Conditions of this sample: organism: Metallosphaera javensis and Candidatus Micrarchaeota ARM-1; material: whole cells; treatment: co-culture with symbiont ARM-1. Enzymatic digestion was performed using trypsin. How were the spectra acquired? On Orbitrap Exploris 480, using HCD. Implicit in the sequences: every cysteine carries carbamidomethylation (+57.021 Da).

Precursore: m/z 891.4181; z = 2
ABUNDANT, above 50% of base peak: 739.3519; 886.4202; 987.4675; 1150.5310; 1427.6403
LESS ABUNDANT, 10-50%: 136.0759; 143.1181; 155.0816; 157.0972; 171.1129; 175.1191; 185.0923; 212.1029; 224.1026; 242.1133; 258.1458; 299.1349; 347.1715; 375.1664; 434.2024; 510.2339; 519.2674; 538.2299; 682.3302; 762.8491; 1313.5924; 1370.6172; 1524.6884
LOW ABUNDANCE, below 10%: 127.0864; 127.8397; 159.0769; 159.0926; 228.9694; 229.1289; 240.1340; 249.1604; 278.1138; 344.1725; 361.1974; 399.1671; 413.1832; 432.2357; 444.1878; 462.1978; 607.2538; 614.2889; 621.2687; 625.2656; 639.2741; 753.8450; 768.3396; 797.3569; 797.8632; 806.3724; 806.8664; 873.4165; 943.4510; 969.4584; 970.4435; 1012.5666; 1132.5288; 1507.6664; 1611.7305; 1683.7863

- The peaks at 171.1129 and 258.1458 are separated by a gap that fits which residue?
  Between the peaks lies a gap of 87.0329, matching serine (S), for which the residue mass is 87.0320.

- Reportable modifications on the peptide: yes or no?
  Modifications to report: none.

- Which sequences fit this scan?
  {"VASPGGYYTFGYSAWR": 0.99}

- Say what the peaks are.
    175.1191 y1
  361.1974 y2
  432.2357 y3
  519.2674 y4
  682.3302 y5
  739.3519 y6
  886.4202 y7
  987.4675 y8
  1150.5310 y9
  1313.5924 y10
  1370.6172 y11
  1427.6403 y12
  1524.6884 y13
  762.8491 y13^2
  1611.7305 y14
  806.3724 y14^2
  171.1129 b2
  258.1458 b3
  344.1725 y2-NH3
  969.4584 y8-H2O
  970.4435 y8-NH3
  1132.5288 y9-H2O
  1507.6664 y13-NH3
  753.8450 y13-H2O^2
  797.3569 y14-H2O^2
  240.1340 b3-H2O
  614.2889 b7-H2O
  143.1181 a2
  127.0864 PG-CO internal
  155.0816 PG internal
  157.0972 SP-CO internal
  159.0769 AS internal
  185.0923 SP internal
  212.1029 PGG internal
  224.1026 SPG-H2O internal
  242.1133 SPG internal
  278.1138 GGY internal
  299.1349 SPGG internal
  375.1664 PGGY internal
  538.2299 PGGYY internal
  639.2741 PGGYYT internal
  136.0759 immonium Y
  159.0926 immonium W
  797.8632 y14-H2O^2 iso1

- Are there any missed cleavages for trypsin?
  None present.

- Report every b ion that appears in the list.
  b2 and b3.

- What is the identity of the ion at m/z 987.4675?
  Ion: y8. m/z: 987.4675. Corresponds to the last 8 residues (TFGYSAWR), charge 1+.

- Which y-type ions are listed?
  y1, y2, y3, y4, y5, y6, y7, y8, y9, y10, y11, y12, y13 and y14.